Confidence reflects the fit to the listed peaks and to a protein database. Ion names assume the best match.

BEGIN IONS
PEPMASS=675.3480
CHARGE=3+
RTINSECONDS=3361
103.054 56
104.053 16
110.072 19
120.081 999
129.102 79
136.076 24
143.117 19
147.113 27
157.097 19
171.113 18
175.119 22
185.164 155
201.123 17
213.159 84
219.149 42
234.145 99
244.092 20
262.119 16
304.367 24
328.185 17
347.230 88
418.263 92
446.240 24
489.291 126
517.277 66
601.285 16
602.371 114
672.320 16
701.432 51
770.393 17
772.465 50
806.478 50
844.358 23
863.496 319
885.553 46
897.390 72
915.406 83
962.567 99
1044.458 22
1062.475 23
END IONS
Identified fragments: 120.081 [imm. F], 863.496 [y9], 185.164 [a2], 234.145 [y2], 962.567 [y10], 418.263 [y4], 347.230 [y3], 213.159 [b2], 915.406 [b10], 129.102 [y1-H2O], 897.390 [b10-H2O], 806.478 [y8], 147.113 [y1], 1062.475 [b11], 844.358 [b9], 1044.458 [b11-H2O], 244.092 [int. N[Deamidated]GA], 157.097 [int. VG], 201.123 [y4-NH3 2+], 328.185 [b3], 672.320 [b7], 262.119 [int. GGF], 601.285 [b6]
Ranked matches: {"IVDTN[Deamidated]GAGDAFVGGFLAALSK": 0.95}
Precursor error: -2.0 ppm
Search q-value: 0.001

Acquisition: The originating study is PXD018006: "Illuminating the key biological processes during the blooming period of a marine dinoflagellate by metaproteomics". The origin of the sample is Prorocentrum donghaiense. Sample conditions: material: cells (field phytoplankton); setting: coastal sea, dinoflagellate bloom area; extract: tryptic peptides, high-pH reversed-phase fraction. The enzyme used for digestion was trypsin. How were the spectra acquired? On Q Exactive HF, using HCD.